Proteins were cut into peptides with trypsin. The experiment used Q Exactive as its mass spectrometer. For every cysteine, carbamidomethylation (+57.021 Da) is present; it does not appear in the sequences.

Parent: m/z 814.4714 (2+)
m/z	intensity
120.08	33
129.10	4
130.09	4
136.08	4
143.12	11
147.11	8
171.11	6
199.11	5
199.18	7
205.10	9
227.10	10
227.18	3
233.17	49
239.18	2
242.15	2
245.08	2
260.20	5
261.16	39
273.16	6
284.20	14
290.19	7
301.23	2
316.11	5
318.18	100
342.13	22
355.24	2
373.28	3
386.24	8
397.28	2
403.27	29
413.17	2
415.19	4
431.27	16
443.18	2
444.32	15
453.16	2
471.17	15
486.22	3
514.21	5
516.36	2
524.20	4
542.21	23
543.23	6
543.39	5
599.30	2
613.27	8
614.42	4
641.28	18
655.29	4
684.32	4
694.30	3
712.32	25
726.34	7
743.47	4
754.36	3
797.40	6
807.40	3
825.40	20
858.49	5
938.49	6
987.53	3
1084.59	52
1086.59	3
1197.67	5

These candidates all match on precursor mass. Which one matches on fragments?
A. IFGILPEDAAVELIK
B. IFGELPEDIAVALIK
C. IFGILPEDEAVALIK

The answer is IFGILPEDEAVALIK, option C. b and y ions that find a matching peak: 11 for A, 8 for B and 14 for C.

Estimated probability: 0.99
Annotation: F immonium 120.08 | y(1)-H2O 129.10 | y(1)-NH3 130.09 | int. GI-CO 143.12 | y(1) 147.11 | int. GI 171.11 | int. PE-CO 199.11 | int. IL-CO 199.18 | int. FG 205.10 | int. PE 227.10 | int. IL 227.18 | a(2) 233.17 | int. AVA 242.15 | int. ED 245.08 | y(2) 260.20 | b(2) 261.16 | int. GIL 284.20 | a(3) 290.19 | int. DEA 316.11 | b(3) 318.18 | int. PED 342.13 | int. AVAL 355.24 | y(3) 373.28 | int. VALI 397.28 | a(4) 403.27 | int. DEAV 415.19 | b(4) 431.27 | y(4) 444.32 | int. PEDE 471.17 | int. PEDEA 542.21 | y(5) 543.39 | y(6) 614.42 | int. PEDEAV 641.28 | y(7) 743.47 | y(8) 858.49 | y(9) 987.53 | y(10) 1084.59 | y(11) 1197.67